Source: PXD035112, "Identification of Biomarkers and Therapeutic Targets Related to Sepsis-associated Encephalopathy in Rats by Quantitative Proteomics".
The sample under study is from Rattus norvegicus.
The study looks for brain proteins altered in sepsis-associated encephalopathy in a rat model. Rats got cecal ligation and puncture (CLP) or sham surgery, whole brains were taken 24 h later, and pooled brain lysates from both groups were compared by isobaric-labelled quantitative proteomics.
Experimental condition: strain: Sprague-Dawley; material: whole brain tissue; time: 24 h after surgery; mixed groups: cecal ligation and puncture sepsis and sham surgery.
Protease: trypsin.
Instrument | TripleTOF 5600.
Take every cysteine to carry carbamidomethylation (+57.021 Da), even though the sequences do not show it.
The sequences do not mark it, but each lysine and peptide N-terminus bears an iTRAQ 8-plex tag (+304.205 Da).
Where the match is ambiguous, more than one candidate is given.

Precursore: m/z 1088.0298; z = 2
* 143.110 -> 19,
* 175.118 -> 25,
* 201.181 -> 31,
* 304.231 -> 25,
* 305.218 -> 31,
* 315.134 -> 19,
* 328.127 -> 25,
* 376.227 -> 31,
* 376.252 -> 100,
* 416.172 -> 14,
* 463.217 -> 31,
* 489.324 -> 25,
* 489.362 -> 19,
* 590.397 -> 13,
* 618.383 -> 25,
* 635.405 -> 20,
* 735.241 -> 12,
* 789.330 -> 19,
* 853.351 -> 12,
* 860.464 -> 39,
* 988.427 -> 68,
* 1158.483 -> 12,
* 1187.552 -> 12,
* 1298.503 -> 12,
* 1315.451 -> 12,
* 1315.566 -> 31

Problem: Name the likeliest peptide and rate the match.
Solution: ALEQNPDDAQYYCQR
ID confidence: 99%
Alternative assignments: none

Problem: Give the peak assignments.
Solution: 175.12: y(1)+ | 376.25: b(1)+ | 463.22: y(3)+ | 489.32: b(2)+ | 618.38: b(3)+ | 789.33: y(5)+ | 860.46: b(5)+ | 988.43: y(7)+ | 1298.50: y(10)-NH3+